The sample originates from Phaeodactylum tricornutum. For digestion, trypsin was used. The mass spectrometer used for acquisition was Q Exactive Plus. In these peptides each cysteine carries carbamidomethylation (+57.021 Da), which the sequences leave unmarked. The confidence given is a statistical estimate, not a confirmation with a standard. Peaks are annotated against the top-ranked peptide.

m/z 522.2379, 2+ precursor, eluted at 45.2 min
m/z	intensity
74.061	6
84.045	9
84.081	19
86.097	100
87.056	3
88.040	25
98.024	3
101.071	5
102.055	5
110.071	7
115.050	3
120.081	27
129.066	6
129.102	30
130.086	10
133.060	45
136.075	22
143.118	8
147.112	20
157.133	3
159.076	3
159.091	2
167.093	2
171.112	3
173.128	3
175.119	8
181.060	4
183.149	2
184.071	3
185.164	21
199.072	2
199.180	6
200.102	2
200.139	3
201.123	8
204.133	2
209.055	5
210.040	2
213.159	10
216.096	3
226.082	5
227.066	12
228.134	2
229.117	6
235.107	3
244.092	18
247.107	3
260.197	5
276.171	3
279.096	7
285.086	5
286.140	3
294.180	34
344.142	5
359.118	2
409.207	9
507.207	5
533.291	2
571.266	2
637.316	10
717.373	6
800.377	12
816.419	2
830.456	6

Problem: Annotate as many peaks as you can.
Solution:
m/z 147.11: y1 +K
m/z 294.18: y2 +F
m/z 409.21: y3 +D
m/z 637.32: y5 +DL
m/z 800.38: y6 +Y
m/z 244.09: b2 +DQ
m/z 129.10: y1-18
m/z 130.09: y1-17
m/z 276.17: y2-18
m/z 226.08: b2-18
m/z 227.07: b2-17
m/z 88.04: a1
m/z 216.10: a2
m/z 201.12: DL-28 internal
m/z 229.12: DL internal
m/z 279.10: YD internal
m/z 344.14: DLD internal
m/z 507.21: YDLD internal
m/z 84.05: immonium Q-17
m/z 84.08: immonium K-17
m/z 86.10: immonium L/I
m/z 101.07: immonium Q
m/z 120.08: immonium F
m/z 136.08: immonium Y

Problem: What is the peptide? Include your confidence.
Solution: DQYDLDFK (prob. 99%)

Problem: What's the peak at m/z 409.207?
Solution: The signal at m/z 409.207 is annotated y3: the last 3 residues (DFK), charge 1+.

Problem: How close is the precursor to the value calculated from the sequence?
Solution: The m/z should be 522.2376 in theory, so the error is +0.5 ppm.